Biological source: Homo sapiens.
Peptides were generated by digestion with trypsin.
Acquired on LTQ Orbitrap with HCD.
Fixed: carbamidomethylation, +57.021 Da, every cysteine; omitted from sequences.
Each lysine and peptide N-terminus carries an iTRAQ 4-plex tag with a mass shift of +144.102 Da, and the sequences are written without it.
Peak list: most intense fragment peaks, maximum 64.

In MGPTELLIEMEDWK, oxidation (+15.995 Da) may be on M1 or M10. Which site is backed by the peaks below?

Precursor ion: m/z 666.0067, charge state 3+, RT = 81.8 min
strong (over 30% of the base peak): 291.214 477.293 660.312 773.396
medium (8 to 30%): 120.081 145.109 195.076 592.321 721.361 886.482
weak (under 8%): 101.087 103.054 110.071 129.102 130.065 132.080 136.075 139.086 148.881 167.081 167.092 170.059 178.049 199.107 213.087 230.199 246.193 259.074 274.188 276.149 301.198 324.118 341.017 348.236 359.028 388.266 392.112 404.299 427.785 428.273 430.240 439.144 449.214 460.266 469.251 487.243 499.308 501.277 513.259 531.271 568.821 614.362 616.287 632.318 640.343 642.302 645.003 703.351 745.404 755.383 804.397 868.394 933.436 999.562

The assignment to M10 agrees with b5 at 660.312, b6 at 773.396 and b7 at 886.482, while the assignment to M1 does not. The site of modification is M10; the peptide is MGPTELLIEM[Oxidation]EDWK.

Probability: 0.99
Explained peaks: {"145.109": "tag ion", "199.107": "internal-PT", "274.188": "y1-NH3", "276.149": "b1", "291.214": "y1", "392.112": "internal-M[Oxidation]ED", "460.266": "y2-NH3", "477.293": "y2", "513.259": "b4-H2O", "531.271": "b4", "592.321": "y3", "632.318": "a5", "642.302": "b5-H2O", "660.312": "b5", "703.351": "y4-H2O", "721.361": "y4", "745.404": "a6", "755.383": "b6-H2O", "773.396": "b6", "804.397": "y5-CH4SO", "868.394": "y5", "886.482": "b7", "933.436": "y6-CH4SO", "999.562": "b8"}